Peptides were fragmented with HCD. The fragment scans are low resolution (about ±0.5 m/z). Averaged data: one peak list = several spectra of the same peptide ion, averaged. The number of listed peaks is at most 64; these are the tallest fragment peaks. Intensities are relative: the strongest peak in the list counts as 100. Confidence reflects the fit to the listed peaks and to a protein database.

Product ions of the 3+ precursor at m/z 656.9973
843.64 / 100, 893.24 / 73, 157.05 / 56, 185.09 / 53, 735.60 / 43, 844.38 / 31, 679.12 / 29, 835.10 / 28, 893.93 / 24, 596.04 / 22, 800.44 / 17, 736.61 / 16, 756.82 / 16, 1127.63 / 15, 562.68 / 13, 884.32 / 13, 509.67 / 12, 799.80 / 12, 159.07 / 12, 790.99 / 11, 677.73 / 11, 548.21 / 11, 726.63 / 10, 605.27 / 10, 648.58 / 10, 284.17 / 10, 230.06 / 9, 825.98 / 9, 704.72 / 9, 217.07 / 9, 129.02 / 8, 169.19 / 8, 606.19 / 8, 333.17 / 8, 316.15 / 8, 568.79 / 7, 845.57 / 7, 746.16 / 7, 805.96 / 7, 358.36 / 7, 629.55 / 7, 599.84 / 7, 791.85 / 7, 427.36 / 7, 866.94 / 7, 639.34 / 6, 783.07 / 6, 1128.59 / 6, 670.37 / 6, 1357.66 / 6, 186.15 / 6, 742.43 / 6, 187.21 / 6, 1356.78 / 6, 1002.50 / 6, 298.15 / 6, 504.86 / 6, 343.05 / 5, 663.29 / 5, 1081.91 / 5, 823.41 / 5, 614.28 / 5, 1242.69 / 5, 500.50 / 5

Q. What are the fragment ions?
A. {"333.17": "y2 +WK", "548.21": "y4 +SQ", "605.27": "y5 +G", "742.43": "y6 +H", "1127.63": "y9 +KEQ", "1242.69": "y10 +D", "1356.78": "y11 +N", "679.12": "y11++", "735.60": "y12++ +L", "799.80": "y13++ +E", "843.64": "y14++ +S", "562.68": "y14+++", "893.24": "y15++ +V", "596.04": "y15+++", "185.09": "b2 +AL", "284.17": "b3 +V", "614.28": "b11++", "129.02": "y1-H2O", "316.15": "y2-NH3", "790.99": "y13-H2O++", "157.05": "a2", "159.07": "immonium W", "1128.59": "y9 isotope"}

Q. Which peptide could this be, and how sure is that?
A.
1. ALVSELNDKEQHGSQWK - secure

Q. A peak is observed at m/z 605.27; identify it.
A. m/z 605.27 corresponds to y5, i.e. the last 5 residues (GSQWK), charge 1+.

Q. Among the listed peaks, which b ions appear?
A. b2, b3 and b11.

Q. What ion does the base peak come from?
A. The peak at m/z 843.64 is the ion y14++, which here means the last 14 residues (SELNDKEQHGSQWK), charge 2+.

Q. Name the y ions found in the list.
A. y2, y4, y5, y6, y9, y10, y11, y12, y13, y14 and y15.